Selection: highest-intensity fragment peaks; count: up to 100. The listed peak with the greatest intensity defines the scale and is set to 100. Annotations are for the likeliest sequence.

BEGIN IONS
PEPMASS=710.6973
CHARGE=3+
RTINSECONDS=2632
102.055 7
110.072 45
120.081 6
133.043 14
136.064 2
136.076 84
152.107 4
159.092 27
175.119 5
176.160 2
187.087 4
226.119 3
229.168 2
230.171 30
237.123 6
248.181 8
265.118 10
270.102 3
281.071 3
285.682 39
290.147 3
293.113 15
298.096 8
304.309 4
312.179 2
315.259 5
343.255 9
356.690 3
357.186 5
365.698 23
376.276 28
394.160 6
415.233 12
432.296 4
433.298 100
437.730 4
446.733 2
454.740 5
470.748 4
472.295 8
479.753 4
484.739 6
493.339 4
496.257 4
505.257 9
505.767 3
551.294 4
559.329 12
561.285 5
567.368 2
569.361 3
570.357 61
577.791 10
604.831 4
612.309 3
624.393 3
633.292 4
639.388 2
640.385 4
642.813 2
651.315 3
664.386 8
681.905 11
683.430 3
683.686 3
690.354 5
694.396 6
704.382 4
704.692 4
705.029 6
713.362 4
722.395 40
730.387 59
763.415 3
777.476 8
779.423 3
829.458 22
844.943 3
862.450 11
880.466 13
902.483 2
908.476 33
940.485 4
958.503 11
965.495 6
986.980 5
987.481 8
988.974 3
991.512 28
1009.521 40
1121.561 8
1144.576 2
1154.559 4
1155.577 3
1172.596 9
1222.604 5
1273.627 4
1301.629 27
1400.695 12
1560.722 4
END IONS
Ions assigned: [(102.055, "E immonium"), (110.072, "H immonium"), (133.043, "C(cam) immonium"), (136.076, "Y immonium"), (159.092, "W immonium"), (230.171, "cleaved tag"), (237.123, "TY-CO internal"), (265.118, "TY internal"), (270.102, "C(cam)H-CO internal"), (285.682, "y(3)++"), (293.113, "YE internal"), (298.096, "C(cam)H internal"), (315.259, "a(1)+"), (343.255, "b(1)+"), (357.186, "y(4)-NH3++"), (365.698, "y(4)++"), (376.276, "y(1)+"), (394.160, "TYE internal"), (415.233, "y(5)++"), (433.298, "y(2)+"), (470.748, "y(6)-H2O++"), (472.295, "b(2)+"), (479.753, "y(6)++"), (559.329, "b(3)+"), (561.285, "y(7)++"), (570.357, "y(3)+"), (694.396, "a(4)+"), (704.382, "b(4)-H2O+"), (704.692, "prec-H2O+++"), (705.029, "prec-H2O+++ isotope"), (713.362, "y(4)-NH3+"), (722.395, "b(4)+"), (730.387, "y(4)+"), (829.458, "y(5)+"), (908.476, "b(5)+"), (940.485, "y(6)-H2O+"), (958.503, "y(6)+"), (991.512, "b(6)-H2O+"), (1009.521, "b(6)+"), (1121.561, "y(7)+"), (1222.604, "y(8)+"), (1273.627, "a(8)+"), (1301.629, "b(8)+"), (1400.695, "b(9)+"), (1560.722, "b(10)+")]
Best hit: (tmt)-IESYWTYEVC(cam)HGK(tmt) [99%]
Mods: a TMT 6/10/11-plex tag on the N-terminus, carbamidomethylation on C10 and a TMT 6/10/11-plex tag on K13
Molecular formula: C92[13C]8H146N20[15N]2O27S
Calculated monoisotopic mass: 2129.0658 Da
Order not shown by the fragments: none

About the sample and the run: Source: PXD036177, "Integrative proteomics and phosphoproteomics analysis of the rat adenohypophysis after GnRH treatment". The sample was prepared from Rattus norvegicus. Recorded for this sample: material: adenohypophysis; multiplexed conditions: negative control and GnRH (gonadorelin) treated. Protease: trypsin. Instrument and fragmentation method: Q Exactive HF, HCD.